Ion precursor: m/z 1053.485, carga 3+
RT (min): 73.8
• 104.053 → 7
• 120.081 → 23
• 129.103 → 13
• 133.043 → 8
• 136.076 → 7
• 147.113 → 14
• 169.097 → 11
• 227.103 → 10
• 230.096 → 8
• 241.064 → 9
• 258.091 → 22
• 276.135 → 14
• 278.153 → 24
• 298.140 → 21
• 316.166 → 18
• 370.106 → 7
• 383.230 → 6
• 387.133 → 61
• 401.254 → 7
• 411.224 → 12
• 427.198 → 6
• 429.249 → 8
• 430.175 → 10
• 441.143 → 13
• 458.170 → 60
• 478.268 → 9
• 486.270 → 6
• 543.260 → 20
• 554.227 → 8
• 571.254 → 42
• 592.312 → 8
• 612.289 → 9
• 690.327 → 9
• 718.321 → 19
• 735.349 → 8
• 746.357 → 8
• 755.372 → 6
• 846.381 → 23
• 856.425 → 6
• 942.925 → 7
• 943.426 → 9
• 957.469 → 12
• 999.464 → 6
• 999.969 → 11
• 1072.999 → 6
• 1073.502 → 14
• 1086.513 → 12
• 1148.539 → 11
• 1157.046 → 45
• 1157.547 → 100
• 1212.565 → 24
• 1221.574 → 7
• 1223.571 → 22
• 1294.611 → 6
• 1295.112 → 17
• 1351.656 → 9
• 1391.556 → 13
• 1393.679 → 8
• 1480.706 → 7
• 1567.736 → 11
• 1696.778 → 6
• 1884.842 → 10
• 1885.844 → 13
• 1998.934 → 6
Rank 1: C[+57.0215]PEALMQPSFLGMESSGLHETTYNSIMK (low, 40%); alternatively C[+57.0215]PEAMLQPSFLGMESSGLHETTYNSIMK (very low, 35%)
The order of two neighbouring residues is in doubt.
Peaks accounted for (first sequence): y1 at 147.113; y2 at 278.153; y4 at 478.268; y5 at 592.312; y6 at 755.372; y7 at 856.425; y8 at 957.469; y9 at 1086.513; y10 at 1223.571; y10²⁺ at 612.289; y12 at 1393.679; y13 at 1480.706; y14 at 1567.736; y15 at 1696.778; y17 at 1884.842; y17²⁺ at 942.925; y18²⁺ at 999.464; y19²⁺ at 1072.999; b2 at 258.091; b3 at 387.133; b4 at 458.170; b5 at 571.254; y1-H2O at 129.103; a1 at 133.043; a2 at 230.096; a4 at 430.175; a5 at 543.260; int. PE at 227.103; int. PEA at 298.140; int. ALM at 316.166; int. PEAL at 411.224; M immonium at 104.053; F immonium at 120.081; Y immonium at 136.076; y17²⁺ 13C at 943.426; y18²⁺ 13C at 999.969; y19²⁺ 13C at 1073.502; y17 13C at 1885.844

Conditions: Digestion protease: trypsin. Instrument: Q Exactive HF.